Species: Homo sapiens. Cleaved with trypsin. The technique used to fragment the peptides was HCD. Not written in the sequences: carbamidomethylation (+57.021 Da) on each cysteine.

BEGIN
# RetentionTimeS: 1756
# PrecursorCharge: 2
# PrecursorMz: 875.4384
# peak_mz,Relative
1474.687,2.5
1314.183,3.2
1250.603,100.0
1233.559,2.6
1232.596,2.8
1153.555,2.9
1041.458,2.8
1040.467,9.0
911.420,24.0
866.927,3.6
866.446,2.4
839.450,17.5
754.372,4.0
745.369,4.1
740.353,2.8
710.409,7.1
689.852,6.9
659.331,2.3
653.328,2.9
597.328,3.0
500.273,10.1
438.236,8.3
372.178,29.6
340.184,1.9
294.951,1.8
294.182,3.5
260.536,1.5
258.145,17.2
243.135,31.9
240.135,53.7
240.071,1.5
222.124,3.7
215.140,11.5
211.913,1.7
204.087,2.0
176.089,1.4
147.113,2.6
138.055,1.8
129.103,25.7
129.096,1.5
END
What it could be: {"LEEKPLEGNSSQGSFK": "firm, 99%"}
Mods: none
Share of listed intensity explained: 92%
Measured neutral mass: 1748.862 Da
Fragment matches:
y12 1250.60
internal EK-H2O 240.14
b2 243.14
b3 372.18
y1-H2O 129.10
y9 911.42
b7 839.45
internal EK 258.15
a2 215.14
b4 500.27
y10 1040.47
y4 438.24
b6 710.41
y13++ 689.85
y14-H2O++ 745.37
y14++ 754.37
p-NH3++ 866.93
y2 294.18
b5 597.33
y11 1153.56
y6 653.33
y12-H2O 1232.60
y7 740.35
y1 147.11